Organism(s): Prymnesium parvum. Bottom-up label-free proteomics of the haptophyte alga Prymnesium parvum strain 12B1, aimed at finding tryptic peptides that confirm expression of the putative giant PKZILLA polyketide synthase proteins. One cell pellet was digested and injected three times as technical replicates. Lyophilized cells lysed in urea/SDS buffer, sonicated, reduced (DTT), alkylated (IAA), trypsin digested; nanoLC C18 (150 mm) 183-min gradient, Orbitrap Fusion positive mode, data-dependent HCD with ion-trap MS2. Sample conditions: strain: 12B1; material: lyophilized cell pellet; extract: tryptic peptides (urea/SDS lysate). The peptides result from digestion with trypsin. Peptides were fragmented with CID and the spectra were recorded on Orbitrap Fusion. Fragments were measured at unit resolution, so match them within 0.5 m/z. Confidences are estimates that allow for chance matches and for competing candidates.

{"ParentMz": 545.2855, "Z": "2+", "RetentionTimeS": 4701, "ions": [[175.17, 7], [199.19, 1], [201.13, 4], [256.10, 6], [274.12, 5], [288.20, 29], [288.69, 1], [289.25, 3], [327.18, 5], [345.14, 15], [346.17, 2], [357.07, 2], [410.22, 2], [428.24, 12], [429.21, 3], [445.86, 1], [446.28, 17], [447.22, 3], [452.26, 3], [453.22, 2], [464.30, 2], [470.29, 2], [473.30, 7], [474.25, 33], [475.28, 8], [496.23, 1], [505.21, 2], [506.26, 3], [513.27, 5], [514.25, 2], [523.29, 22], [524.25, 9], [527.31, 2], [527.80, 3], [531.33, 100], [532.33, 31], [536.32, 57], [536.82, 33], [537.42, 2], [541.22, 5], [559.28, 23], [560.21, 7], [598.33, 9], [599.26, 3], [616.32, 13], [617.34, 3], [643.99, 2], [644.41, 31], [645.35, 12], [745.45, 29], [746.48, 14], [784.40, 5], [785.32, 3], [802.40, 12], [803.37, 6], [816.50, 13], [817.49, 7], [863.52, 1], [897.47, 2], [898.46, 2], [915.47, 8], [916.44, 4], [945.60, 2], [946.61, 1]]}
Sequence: GSEATIGWLR - 99%
Theoretical neutral mass: 1088.5615 Da | Explained intensity: 83% | Backbone bonds with an ion: 8 of 9 | Protein match: Chloroplast light harvesting protein (AB1Y20_022771, A0AB34JK05) | Residues: 62-71 | Organism: Prymnesium parvum
Interpreted peaks: y1+ at 175.17, b3-H2O+ at 256.10, b3+ at 274.12, y2+ at 288.20, b4-H2O+ at 327.18, b4+ at 345.14, b5-H2O+ at 428.24, b5+ at 446.28, b5+ 13C at 447.22, y8++ at 473.30, y3+ at 474.25, y3+ 13C at 475.28, y4-H2O+ at 513.27, y4+ at 531.33, y4+ 13C at 532.33, precursor-H2O++ at 536.32, b6-H2O+ at 541.22, b6+ at 559.28, b6+ 13C at 560.21, b7-H2O+ at 598.33, b7-H2O+ 13C at 599.26, b7+ at 616.32, b7+ 13C at 617.34, y5+ at 644.41, y5+ 13C at 645.35, y6+ at 745.45, y6+ 13C at 746.48, b8-H2O+ at 784.40, b8-H2O+ 13C at 785.32, b8+ at 802.40, b8+ 13C at 803.37, y7+ at 816.50, y7+ 13C at 817.49, b9-H2O+ at 897.47, b9+ at 915.47, b9+ 13C at 916.44